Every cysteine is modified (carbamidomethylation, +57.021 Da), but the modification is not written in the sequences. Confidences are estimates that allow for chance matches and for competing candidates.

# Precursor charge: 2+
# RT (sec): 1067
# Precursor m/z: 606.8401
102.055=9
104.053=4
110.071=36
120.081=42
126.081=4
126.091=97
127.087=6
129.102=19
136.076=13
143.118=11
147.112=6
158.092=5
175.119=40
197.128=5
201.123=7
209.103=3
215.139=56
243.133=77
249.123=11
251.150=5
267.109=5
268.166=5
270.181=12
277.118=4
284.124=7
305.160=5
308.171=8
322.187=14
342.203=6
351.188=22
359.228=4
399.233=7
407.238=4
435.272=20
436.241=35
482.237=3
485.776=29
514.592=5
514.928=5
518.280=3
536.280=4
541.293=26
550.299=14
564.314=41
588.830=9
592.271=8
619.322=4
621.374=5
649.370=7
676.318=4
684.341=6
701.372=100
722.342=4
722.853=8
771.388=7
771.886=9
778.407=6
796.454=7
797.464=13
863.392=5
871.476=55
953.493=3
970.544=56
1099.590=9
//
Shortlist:
1. LEVK(+42.01)HEIFR | 0.99
Mods: acetylation on K4; Elemental formula: C56H89N15O15; Precursor mass error: -0.5 ppm; Bond coverage: 8 of 8; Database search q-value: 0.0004; Source protein: 3-hydroxybutyryl-coA dehydrogenase (SCO5385, Q9K4C6); Position in protein: 93-101; Protein's organism: Streptomyces coelicolor
Explained peaks:
ion	m/z
y1	175.119
y2	322.187
y3	435.272
y4	564.314
y5	701.372
y5(2+)	351.188
y6	871.476
y6(2+)	436.241
y7	970.544
y7(2+)	485.776
y8	1099.590
y8(2+)	550.299
b2	243.133
b3	342.203
b5	649.370
b6	778.407
y1-NH3	158.092
y2-NH3	305.160
y5-NH3	684.341
y8-H2O(2+)	541.293
a2	215.139
a5	621.374
internal HE	267.109
internal VK(+42.01)	270.181
internal K(+42.01)H	308.171
internal VK(+42.01)H	407.238
internal EVK(+42.01)H	536.280
Imm-E	102.055
Imm-H	110.071
Imm-F	120.081
Imm-K(ac)-NH3	126.091
Imm-K(ac)	143.118

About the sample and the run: Taxonomy: Streptomyces coelicolor. Sample conditions: strain: M145; material: mycelium cells; medium: TSB with 50 mM glucose; time: log phase, 2 days. Proteins were digested with trypsin. The mass spectrometer used was Q Exactive HF-X, with HCD as the fragmentation method.